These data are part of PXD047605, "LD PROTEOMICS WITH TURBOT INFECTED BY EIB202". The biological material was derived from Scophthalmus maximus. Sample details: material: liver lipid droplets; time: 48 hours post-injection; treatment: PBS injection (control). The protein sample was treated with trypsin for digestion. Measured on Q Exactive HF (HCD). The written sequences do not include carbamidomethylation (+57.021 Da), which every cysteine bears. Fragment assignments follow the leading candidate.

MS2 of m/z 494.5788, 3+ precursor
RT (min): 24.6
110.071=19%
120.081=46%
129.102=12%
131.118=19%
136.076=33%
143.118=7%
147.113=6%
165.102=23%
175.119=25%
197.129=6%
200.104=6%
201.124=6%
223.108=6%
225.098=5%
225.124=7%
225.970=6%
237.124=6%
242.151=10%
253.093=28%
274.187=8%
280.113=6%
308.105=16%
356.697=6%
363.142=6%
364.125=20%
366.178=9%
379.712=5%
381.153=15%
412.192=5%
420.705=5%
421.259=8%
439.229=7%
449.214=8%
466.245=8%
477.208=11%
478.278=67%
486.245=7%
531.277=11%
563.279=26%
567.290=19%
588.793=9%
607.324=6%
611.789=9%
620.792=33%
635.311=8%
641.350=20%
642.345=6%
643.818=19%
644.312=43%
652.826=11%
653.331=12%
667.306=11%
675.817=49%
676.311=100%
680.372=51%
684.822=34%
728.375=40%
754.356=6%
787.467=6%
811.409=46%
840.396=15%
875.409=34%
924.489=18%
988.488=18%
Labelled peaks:
110.071  imm H
120.081  imm F
136.076  imm Y
175.119  y1
225.098  internal DH-CO
225.124  b2-NH3
242.151  b2
253.093  internal DH
274.187  y2
366.178  internal DHI
381.153  internal QDH
412.192  b7-H2O++
421.259  y3
477.208  b4-NH3
478.278  y4
531.277  y9-CH4SO++
563.279  y9++
588.793  y10-CH4SO++
607.324  b5
611.789  y10-H2O++
620.792  y10++
641.350  y5
652.826  y11-CH4SO++
653.331  y11-CH4SO++ 13C
675.817  y11-H2O++
676.311  y11-NH3++
684.822  y11++
728.375  y6
754.356  b6
811.409  y7-CH4SO
875.409  y7
924.489  y8-CH4SO
988.488  y8
Potential peptides:
- IQDHIM[Oxidation]SYGFVR (prob. 0.99)
Chemical formula: C66H100N18O19S | Calculated mass: 1480.7133 Da | Precursor error: +0.9 ppm | Bonds covered: 11 of 11 | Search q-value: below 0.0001